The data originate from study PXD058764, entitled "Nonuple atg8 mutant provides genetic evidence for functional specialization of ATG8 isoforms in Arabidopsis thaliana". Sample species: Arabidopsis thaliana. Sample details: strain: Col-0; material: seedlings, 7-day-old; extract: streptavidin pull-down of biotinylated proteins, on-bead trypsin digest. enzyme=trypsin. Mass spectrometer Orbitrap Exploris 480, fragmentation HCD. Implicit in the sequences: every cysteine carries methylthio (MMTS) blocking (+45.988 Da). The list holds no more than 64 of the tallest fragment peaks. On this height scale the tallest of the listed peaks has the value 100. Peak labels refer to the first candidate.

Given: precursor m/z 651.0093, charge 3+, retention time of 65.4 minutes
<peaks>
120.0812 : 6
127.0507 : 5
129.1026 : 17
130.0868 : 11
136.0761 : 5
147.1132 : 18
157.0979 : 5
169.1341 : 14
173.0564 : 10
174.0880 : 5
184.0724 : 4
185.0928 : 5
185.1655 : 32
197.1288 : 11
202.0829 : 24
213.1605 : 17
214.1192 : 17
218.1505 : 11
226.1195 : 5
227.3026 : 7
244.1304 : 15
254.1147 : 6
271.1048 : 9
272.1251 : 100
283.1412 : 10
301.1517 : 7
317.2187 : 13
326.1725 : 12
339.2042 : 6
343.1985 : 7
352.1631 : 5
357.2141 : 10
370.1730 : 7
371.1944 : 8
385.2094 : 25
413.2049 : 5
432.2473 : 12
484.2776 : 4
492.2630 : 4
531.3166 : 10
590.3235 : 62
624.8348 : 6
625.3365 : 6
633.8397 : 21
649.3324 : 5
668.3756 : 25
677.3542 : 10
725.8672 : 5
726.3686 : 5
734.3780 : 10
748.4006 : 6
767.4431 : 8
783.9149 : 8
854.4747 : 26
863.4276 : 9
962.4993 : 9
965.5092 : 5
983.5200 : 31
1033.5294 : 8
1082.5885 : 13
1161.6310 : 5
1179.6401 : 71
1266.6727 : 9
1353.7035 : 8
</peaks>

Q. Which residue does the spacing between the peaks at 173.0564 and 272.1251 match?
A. The difference is 99.0687, which corresponds to valine (V), residue mass 99.0684.

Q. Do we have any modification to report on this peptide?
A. No modifications to list.

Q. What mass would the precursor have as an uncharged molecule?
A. Taking the proton mass 1.00728 off the m/z and then multiplying by 3 gives 1950.006 Da.

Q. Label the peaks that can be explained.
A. y(1) +K (147.1132), y(2) +A (218.1505), y(3) +V (317.2187), y(4) +D (432.2473), y(5) +V (531.3166), y(6) +H (668.3756), y(7) +V (767.4431), y(8) +S (854.4747), y(9) +E (983.5200), y(9)(2+) (492.2630), y(10) +V (1082.5885), y(11) +P (1179.6401), y(11)(2+) (590.3235), y(12) +S (1266.6727), y(12)(2+) (633.8397), y(13) +S (1353.7035), y(13)(2+) (677.3542), y(14)(2+) +N (734.3780), y(15)(2+) +V (783.9149), b(2) +GD (173.0564), b(3) +V (272.1251), b(4) +I (385.2094), b(5) +V (484.2776), y(1)-H2O (129.1026), y(1)-NH3 (130.0868), y(9)-H2O (965.5092), y(11)-H2O (1161.6310), y(12)-H2O(2+) (624.8348), y(14)-NH3(2+) (725.8672), b(3)-H2O (254.1147), a(3) (244.1304), a(4) (357.2141), int. SP-CO (157.0979), int. PV-CO (169.1341), int. NS-CO (174.0880), int. NS-H2O (184.0724), int. SP (185.0928), int. VI-CO (185.1655), int. PV (197.1288), int. NS (202.0829), int. VI (213.1605), int. VN (214.1192), int. VNS-H2O (283.1412), int. VNS (301.1517), int. PVE (326.1725), int. HVD (352.1631), int. SSPV (371.1944), int. SPVE (413.2049), int. PVESVH (649.3324), y(12)-H2O(2+) iso1 (625.3365), y(14)-NH3(2+) iso1 (726.3686)

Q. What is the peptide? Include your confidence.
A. GDVIVNSSPVESVHVDVAK
Reliability: 0.99

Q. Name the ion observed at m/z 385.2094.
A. The ion b(4) accounts for m/z 385.2094: the first 4 residues (GDVI), charge 1+.

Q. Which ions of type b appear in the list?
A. b2, b3, b4 and b5.

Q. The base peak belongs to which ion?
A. That's b(3) at m/z 272.1251, in other words the first 3 residues (GDV), charge 1+.

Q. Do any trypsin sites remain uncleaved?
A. Count: 0.